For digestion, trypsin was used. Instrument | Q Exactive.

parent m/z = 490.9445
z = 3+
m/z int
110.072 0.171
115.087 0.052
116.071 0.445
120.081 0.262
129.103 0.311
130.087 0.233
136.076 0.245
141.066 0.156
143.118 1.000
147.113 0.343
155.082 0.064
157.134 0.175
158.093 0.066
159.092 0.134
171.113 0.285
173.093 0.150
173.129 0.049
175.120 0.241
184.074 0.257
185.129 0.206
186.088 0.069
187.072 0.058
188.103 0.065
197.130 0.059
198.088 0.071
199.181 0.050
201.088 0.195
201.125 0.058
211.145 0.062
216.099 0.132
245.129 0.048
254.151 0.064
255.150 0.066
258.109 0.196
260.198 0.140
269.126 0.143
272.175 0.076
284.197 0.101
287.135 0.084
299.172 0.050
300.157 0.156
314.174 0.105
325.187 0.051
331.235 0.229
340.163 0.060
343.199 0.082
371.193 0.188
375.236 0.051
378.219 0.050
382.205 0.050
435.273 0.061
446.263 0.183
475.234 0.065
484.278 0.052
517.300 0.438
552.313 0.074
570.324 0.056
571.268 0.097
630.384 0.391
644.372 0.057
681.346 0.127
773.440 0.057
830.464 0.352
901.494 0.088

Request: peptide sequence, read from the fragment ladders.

The precursor is at m/z 490.9445, its charge is 3+, and its neutral mass is 1469.812 Da.

y ladder, starting at 19.018 for water plus a proton, read from the C-terminus:
y1 147.113: +128.095 = K
y2 260.198: +113.085 = L/I
y3 331.235: +71.037 = A
y4 446.263: +115.028 = D
y5 517.300: +71.037 = A
y6 630.384: +113.084 = L/I
y7 773.440: +143.056 = E(+14.02)
y8 830.464: +57.024 = G
y9 901.494: +71.030 = A
MH+ - last y ion: 569.32 = a gap (residues unknown)

b ions in order from the N-terminus, measured from a proton (1.007):
b2 171.113: +170.106 = possibly A + V, or G + L/I
b3 284.197: +113.084 = L/I
b(n) 570.324: +286.127 = a gap (residues unknown)

What the steps support is <gap 170.106>L<gap 286.127>AGE[+14.0157]LADALK; they leave the rest open. I and L are not distinguished.

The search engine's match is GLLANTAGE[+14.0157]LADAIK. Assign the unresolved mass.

170.106 = GL (calculated 170.106)
286.127 = ANT (calculated 286.128)
Peptide mass: 1469.809 Da (calculated).

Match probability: 90%
What each peak is:
129.103,y1-H2O
130.087,y1-NH3
143.118,a2
147.113,y1
155.082,int(TA-H2O)
157.134,int(LA-CO)
158.093,int(AN-CO)
171.113,b2
173.093,int(TA)
185.129,int(LA)
186.088,int(AN)
187.072,int(AD)
188.103,int(NT-CO)
198.088,int(NT-H2O)
201.088,int(GE[+14.0157])
216.099,int(NT)
258.109,int(ADA)
260.198,y2
269.126,int(ANT-H2O)
284.197,b3
287.135,int(ANT)
299.172,int(LAN)
300.157,int(LAD)
314.174,int(GE[+14.0157]L)
331.235,y3
371.193,int(LADA)
378.219,y7-H2O^2
446.263,y4
517.300,y5
552.313,b6-H2O
570.324,b6
630.384,y6
773.440,y7
830.464,y8
901.494,y9